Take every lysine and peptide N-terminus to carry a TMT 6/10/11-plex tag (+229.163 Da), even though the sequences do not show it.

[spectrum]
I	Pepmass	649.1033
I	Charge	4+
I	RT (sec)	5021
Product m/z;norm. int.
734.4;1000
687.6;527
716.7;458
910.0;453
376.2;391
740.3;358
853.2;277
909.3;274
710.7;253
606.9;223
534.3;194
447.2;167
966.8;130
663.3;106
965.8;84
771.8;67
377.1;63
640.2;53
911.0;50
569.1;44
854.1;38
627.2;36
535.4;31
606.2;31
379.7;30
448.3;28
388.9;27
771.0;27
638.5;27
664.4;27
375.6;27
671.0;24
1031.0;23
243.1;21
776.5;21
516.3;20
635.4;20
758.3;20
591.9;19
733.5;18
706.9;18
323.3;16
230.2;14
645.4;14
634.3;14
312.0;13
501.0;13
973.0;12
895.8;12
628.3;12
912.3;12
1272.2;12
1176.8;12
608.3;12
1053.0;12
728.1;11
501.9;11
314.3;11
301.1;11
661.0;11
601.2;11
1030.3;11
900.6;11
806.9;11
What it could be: {"AGTLIMALHDSSDYLLESAK": "confident"}
Elemental formula: C109[13C]8H191N25[15N]2O36S; Explained intensity: 29%; Backbone bonds with an ion: 6 of 19; Protein: Ceramide synthase 2 (CERS2, Q96G23); Location: 231-250; Residues the ladder does not order: A1-Y14
Interpreted peaks:
376.2,y1
447.2,y2
534.3,y3
663.3,y4
776.5,y5
388.9,y5²⁺
853.2,b14²⁺
909.3,b15²⁺
965.8,b16²⁺
516.3,y3-H2O
377.1,y1 M+1
448.3,y2 M+1
535.4,y3 M+1
664.4,y4 M+1

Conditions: The biological source of the sample is Homo sapiens. Experimental condition: material: nuclear lysate; extract: streptavidin enrichment of biotin-tagged chromatin proteins. Proteins were subjected to digestion with trypsin. Fragmentation was carried out by CID, with LTQ Orbitrap as the instrument. Low-resolution MS/MS; allow 0.5 m/z on fragment masses.